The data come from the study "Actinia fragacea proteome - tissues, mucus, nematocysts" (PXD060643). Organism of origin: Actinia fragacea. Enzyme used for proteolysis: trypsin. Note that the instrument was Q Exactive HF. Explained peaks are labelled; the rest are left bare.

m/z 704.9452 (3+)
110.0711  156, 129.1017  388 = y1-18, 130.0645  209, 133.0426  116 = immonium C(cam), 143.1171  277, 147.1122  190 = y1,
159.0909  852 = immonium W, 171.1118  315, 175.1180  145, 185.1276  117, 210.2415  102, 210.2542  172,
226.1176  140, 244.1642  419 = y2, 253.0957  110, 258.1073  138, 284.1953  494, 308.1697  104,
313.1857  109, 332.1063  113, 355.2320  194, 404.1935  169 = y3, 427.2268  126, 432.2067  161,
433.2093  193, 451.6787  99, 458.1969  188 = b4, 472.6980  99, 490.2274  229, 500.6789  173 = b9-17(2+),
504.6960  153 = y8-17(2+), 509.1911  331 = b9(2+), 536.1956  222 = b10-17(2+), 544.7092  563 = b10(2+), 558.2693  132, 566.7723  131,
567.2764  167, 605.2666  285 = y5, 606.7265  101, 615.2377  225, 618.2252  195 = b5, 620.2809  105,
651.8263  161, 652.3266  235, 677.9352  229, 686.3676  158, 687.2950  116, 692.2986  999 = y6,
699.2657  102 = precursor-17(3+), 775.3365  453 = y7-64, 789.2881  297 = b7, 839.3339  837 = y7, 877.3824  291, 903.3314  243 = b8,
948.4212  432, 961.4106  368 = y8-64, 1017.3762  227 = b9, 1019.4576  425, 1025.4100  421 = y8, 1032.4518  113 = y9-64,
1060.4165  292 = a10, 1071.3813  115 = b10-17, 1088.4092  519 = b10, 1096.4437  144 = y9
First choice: DRGEC[Carbamidomethyl]GNNNAWM[Oxidation]SSNC[Carbamidomethyl]PK
Reliability: near certain
PTMs: carbamidomethylation on C5, oxidation on M12 and carbamidomethylation on C16
Monoisotopic mass: 2111.8208 Da
Backbone bonds with an ion: 12 of 17
Measured neutral mass: 2111.814 Da